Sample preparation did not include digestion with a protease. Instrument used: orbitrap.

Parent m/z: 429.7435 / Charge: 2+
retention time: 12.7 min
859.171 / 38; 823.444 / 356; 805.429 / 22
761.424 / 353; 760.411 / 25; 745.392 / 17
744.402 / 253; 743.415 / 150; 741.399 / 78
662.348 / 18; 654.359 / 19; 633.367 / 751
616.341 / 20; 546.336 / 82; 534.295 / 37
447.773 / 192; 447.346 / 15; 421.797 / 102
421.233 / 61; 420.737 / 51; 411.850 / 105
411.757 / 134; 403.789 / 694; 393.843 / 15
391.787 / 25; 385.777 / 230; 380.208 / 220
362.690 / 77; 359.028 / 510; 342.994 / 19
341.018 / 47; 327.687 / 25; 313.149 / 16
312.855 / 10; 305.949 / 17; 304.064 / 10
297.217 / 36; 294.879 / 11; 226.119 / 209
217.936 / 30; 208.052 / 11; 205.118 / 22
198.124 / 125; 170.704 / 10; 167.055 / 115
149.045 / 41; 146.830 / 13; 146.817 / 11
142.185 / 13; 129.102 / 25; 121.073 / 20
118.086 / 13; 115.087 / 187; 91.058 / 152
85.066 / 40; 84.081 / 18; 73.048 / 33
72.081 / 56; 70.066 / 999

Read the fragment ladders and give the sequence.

With a charge of 2+, the precursor at m/z 429.7435 amounts to 857.472 Da as a neutral molecule.

Beginning at water plus a proton (19.018), read the y ions from the C-terminus:
y1 118.086: +99.068 = V
y2 205.118: +87.032 = S
y ion 546.336: +341.218 = an unassigned stretch
y ion 633.367: +87.031 = S
y ion 761.424: +128.057 = Q
Delta mass, final y ion to intact peptide (MH+): 97.06 = P

b-ion ladder, read starting at the N-terminus, from a single proton (1.007):
b2 226.119: +225.112 = a gap that may be P + Q (this step gives no order)
b3 313.149: +87.030 = S
b ion 741.399: +428.250 = an unassigned stretch
Beyond the last b ion, up to the whole peptide (MH+, less water): 99.07 = V

Result: PQS[gap 341.218]SV, incomplete where a mass is shown.

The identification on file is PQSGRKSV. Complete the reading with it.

341.218 = GRK (calculated 341.218)
Whole peptide: calculated 857.472 Da, measured 857.472.

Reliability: confident, 99%
Annotated peaks: 70.066 (imm. P); 72.081 (imm. V); 84.081 (imm. K-NH3); 118.086 (y1); 198.124 (a2); 205.118 (y2); 226.119 (b2); 313.149 (b3); 327.687 (b6++); 362.690 (b7-NH3++); 420.737 (prec-H2O++); 421.233 (prec-NH3++); 546.336 (y5); 616.341 (y6-NH3); 633.367 (y6); 741.399 (b7); 743.415 (y7-H2O); 744.402 (y7-NH3); 761.424 (y7)